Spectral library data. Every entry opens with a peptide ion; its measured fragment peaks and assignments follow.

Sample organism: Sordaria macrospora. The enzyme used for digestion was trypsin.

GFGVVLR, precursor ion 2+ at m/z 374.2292
72.081	8	immonium V
86.097	7	immonium L/I
91.057	2	?
120.081	55	immonium F
129.102	9	?
139.123	2	?
147.113	2	?
156.113	1	?
158.092	2	y1-NH3
175.119	17	y1
177.102	100	a2
185.165	2	int VL-CO
205.097	19	b2
211.144	1	?
213.160	3	int VL
256.166	5	int GVV
262.119	9	b3
271.176	7	y2-NH3
288.203	7	y2
313.186	3	?
315.181	2	?
333.194	3	?
350.710	1	?
358.069	3	?
365.224	9	prec-H2O^2
370.245	3	y3-NH3
387.271	26	y3
399.360	1	?
486.342	8	y4
526.332	1	y5-NH3
543.362	64	y5
575.009	2	?
Estimated probability: 0.99

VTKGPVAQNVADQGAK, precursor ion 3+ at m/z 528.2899
110.070	5	?
111.044	7	?
128.107	4	?
129.055	14	?
130.086	6	y1-NH3
136.076	3	?
147.065	12	?
147.113	8	y1
155.082	4	int GP
173.128	9	a2
186.123	7	int KG
200.103	6	int AQ
201.124	7	b2
218.150	4	y2
226.082	2	?
230.151	5	int TK
243.108	2	int QN
254.150	2	int GPV
257.196	25	?
260.198	4	?
275.171	11	y3
277.688	3	?
297.156	2	?
311.258	13	?
325.187	4	int GPVA
337.222	2	?
372.151	4	int ADQG
374.089	4	?
382.247	7	int KGPV
385.218	7	y4-H2O
386.201	13	y4-NH3
402.086	2	?
403.231	21	y4
443.186	2	?
448.253	2	b9^2
453.289	8	?
455.298	2	a5
456.732	2	y9-H2O^2
483.291	5	b5
518.256	21	y5
554.334	7	?
564.338	2	?
581.340	6	?
582.361	11	b6
589.295	100	y6
635.384	2	b7-H2O
653.395	12	b7
678.360	2	?
682.386	6	?
688.362	21	y7
695.382	6	?
698.339	2	?
781.449	9	b8
785.377	8	y8-NH3
794.455	2	?
796.429	2	?
802.404	31	y8
803.394	2	?
878.465	5	b9-NH3
895.500	16	b9
896.417	3	?
913.431	7	y9-NH3
930.449	2	?
1001.499	4	y10
Estimated probability: 0.99